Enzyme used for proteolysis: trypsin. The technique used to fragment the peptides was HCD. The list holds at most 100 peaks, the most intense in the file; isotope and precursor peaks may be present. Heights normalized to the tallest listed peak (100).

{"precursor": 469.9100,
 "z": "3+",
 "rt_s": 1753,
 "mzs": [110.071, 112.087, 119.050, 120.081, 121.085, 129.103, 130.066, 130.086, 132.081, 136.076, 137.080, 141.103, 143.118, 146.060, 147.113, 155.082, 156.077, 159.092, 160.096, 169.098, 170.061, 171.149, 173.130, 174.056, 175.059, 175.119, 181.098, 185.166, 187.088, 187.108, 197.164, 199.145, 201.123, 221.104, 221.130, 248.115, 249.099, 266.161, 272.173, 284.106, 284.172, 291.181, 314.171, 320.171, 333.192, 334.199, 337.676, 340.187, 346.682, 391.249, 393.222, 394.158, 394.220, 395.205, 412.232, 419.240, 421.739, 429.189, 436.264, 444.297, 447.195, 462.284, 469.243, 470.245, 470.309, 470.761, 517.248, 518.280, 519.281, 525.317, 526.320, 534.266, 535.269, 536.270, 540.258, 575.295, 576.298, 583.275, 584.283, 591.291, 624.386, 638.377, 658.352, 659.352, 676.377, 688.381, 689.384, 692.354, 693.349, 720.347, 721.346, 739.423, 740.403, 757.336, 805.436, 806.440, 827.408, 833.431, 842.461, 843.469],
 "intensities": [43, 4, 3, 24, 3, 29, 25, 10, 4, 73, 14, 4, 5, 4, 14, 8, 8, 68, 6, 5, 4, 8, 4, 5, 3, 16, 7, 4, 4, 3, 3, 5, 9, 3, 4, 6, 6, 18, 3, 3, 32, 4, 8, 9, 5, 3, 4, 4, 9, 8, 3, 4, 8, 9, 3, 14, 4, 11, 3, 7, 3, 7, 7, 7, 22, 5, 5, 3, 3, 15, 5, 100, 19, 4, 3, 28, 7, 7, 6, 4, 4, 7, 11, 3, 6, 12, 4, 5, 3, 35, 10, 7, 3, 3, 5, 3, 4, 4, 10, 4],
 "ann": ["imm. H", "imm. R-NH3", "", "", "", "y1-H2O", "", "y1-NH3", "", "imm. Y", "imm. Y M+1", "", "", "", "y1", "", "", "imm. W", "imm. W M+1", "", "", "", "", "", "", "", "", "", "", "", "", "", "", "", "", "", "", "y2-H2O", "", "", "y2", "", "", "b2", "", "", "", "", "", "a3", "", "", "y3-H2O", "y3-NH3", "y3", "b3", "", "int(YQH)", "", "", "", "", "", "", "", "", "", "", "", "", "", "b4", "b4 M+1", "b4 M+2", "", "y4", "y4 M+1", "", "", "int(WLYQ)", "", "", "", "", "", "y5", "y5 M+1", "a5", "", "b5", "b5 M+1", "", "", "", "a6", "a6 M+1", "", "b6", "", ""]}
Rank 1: RYVDWLYQHK
P(correct): 99%
Monoisotopic mass: 1406.7095 Da; Precursor error: -1.0 ppm; Intensity explained: 60%; Cleavages seen: 8 of 9; Residues the ladder does not order: R1-Y2